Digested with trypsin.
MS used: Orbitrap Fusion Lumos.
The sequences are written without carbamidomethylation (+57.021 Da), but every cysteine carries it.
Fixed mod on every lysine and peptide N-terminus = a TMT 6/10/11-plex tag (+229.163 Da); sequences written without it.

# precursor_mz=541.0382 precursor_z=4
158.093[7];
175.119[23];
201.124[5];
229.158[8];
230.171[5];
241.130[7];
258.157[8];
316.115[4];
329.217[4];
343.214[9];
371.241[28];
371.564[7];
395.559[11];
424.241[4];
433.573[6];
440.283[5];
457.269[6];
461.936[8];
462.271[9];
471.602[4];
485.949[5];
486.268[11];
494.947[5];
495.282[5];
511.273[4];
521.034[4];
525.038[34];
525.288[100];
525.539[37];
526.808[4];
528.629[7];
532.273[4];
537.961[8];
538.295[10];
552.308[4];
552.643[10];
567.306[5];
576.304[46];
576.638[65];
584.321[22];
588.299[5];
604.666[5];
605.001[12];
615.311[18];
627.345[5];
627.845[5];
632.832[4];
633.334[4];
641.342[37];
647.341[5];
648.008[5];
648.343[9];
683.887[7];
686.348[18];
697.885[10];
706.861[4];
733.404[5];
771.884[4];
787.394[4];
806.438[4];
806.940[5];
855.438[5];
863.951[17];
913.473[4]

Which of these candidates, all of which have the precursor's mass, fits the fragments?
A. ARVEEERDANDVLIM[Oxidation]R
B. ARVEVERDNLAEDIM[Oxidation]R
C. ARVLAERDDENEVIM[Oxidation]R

Candidate B: ARVEVERDNLAEDIM[Oxidation]R. Looking at matched b and y ions, we get 5 for A, 11 for B and 4 for C.

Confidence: near certain
Assigned peaks: 158.093 [y1-NH3], 175.119 [y1], 229.158 [b2++], 230.171 [cleaved tag], 258.157 [y2-CH4SO], 316.115 [int. AED], 343.214 [b4++], 371.241 [y3-CH4SO], 395.559 [b8+++], 433.573 [b9+++], 440.283 [b2-NH3], 457.269 [b6++], 486.268 [y4-CH4SO], 494.947 [b11+++], 495.282 [b11+++ isotope], 525.038 [precursor-CH4SO++++], 526.808 [b7-NH3++], 537.961 [b12+++], 538.295 [b12+++ isotope], 576.304 [b13+++], 576.638 [b13+++ isotope], 584.321 [b8-NH3++], 615.311 [y5-CH4SO], 641.342 [b9-NH3++], 686.348 [y6-CH4SO], 697.885 [b10-NH3++], 733.404 [b11-NH3++], 806.438 [b12++], 806.940 [b12++ isotope], 855.438 [b13-NH3++], 863.951 [b13++], 913.473 [y8-CH4SO]